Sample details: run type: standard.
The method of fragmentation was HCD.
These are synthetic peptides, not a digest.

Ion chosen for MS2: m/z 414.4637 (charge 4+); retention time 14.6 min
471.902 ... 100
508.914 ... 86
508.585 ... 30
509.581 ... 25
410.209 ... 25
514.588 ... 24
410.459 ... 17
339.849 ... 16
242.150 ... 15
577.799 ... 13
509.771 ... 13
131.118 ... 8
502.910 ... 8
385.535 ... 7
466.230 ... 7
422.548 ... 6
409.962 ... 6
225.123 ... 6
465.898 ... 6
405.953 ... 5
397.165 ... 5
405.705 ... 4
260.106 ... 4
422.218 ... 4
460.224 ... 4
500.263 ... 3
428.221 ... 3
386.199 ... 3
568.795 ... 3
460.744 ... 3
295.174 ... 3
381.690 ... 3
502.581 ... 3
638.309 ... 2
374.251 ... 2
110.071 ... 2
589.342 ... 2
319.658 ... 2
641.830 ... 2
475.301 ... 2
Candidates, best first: {"LQMQHPTTENTAKR": 0.99}
Molecular formula: C68H115N23O23S; Monoisotopic mass: 1653.8257 Da; Precursor error: +0.0 ppm; Neutral mass: 1653.826 Da; Order not fixed by the main ion series: T7-E9, A12-R14
Peak labels:
471.902 ... 100 <y12+++>
508.914 ... 86 <unassigned>
508.585 ... 30 <unassigned>
509.581 ... 25 <unassigned>
410.209 ... 25 <precursor-NH3++++>
514.588 ... 24 <y13+++>
410.459 ... 17 <precursor-NH3++++ isotope>
339.849 ... 16 <y9+++>
242.150 ... 15 <b2>
577.799 ... 13 <y10++>
509.771 ... 13 <unassigned>
131.118 ... 8 <unassigned>
502.910 ... 8 <unassigned>
385.535 ... 7 <y10+++>
466.230 ... 7 <unassigned>
422.548 ... 6 <unassigned>
409.962 ... 6 <precursor-H2O++++>
225.123 ... 6 <b2-NH3>
465.898 ... 6 <unassigned>
405.953 ... 5 <unassigned>
397.165 ... 5 <int MQH>
405.705 ... 4 <unassigned>
260.106 ... 4 <int QM>
422.218 ... 4 <unassigned>
460.224 ... 4 <b8-H2O++>
500.263 ... 3 <y9-H2O++>
428.221 ... 3 <y11+++>
386.199 ... 3 <unassigned>
568.795 ... 3 <y10-H2O++>
460.744 ... 3 <y8++>
295.174 ... 3 <y5++>
381.690 ... 3 <unassigned>
502.581 ... 3 <unassigned>
638.309 ... 2 <b5>
374.251 ... 2 <y3>
110.071 ... 2 <imm(H)>
589.342 ... 2 <y5>
319.658 ... 2 <b5++>
641.830 ... 2 <y11++>
475.301 ... 2 <y4>